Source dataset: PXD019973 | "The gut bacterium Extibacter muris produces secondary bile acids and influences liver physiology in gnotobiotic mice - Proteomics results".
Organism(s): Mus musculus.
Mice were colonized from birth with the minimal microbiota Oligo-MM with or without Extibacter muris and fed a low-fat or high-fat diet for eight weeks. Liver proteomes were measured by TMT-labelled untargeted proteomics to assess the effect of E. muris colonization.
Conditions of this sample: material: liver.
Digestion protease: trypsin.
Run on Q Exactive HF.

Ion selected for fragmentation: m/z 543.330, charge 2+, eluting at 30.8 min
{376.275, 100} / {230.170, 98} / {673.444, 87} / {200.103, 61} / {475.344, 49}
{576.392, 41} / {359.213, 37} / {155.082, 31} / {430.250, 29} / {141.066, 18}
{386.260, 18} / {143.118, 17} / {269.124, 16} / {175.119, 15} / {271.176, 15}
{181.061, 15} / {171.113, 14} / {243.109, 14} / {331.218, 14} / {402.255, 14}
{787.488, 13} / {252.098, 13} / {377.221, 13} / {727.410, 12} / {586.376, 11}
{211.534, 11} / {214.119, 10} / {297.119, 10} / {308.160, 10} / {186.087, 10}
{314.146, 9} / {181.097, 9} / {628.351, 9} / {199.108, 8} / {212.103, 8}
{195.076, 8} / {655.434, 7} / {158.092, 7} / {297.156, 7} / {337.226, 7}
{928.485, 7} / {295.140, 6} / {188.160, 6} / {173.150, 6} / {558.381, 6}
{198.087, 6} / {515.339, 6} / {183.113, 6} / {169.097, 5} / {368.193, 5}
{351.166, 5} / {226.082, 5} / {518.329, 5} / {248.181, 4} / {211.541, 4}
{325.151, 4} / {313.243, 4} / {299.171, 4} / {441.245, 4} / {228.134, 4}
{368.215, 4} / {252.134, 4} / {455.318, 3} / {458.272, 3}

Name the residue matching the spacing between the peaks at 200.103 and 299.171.
The spacing of 99.068 matches valine (V), whose residue mass is 99.068.

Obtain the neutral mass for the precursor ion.
1084.645 Da, i.e. (m/z − 1.00728) × 2.

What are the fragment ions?
mz,ion
200.103,b3
228.134,internal-GAV
230.170,cleaved tag
271.176,a4
299.171,b4
337.226,y4 2+
376.275,y1
475.344,y2
558.381,y3-H2O
576.392,y3
655.434,y4-H2O
673.444,y4
787.488,y5

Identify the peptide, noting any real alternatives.
AGAVNPTVK(tmt)
Reliability: 99%

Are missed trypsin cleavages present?
Count: 0.

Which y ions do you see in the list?
y1, y2, y3, y4 and y5.

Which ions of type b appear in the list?
b3 and b4.

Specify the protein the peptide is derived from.
Dipeptidyl peptidase 4 (Dpp4, P28843), residues 253 to 261.